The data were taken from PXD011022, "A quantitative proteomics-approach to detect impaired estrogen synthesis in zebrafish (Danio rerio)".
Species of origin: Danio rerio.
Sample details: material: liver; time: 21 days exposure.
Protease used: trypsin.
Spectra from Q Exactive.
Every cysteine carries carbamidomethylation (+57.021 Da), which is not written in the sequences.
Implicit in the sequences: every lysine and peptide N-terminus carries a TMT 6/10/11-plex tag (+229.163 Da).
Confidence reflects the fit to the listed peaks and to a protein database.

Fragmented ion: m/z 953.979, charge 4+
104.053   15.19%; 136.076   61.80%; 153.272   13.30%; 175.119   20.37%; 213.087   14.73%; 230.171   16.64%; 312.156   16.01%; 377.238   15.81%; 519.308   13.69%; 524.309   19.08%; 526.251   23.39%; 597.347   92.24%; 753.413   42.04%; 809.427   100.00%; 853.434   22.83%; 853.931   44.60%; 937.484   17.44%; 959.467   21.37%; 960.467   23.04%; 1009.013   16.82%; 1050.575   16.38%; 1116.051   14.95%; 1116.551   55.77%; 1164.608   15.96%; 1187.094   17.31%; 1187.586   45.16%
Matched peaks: imm M (104.053); imm Y (136.076); y1 (175.119); internal PD (213.087); whole tag (230.171); internal PDV (312.156); b1 (377.238); b2 (524.309); internal PDVVD (526.251); y5 (597.347); b5 (753.413); y7 (809.427); b11(2+) (853.434); b11(2+)+i (853.931); y8 (937.484); b13(2+) (959.467); b14(2+) (1009.013); y9 (1050.575); b16(2+) (1116.051); y10 (1164.608); b18(2+) (1187.094); b18(2+)+i (1187.586)
Putative peptide: FFAGTMSMDMKPDVVDAALYNLQPDHSVVR
Posterior probability: 0.90
Modified residues: only the fixed ones; Calculated monoisotopic mass: 3811.9142 Da; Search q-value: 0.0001; Species: Danio rerio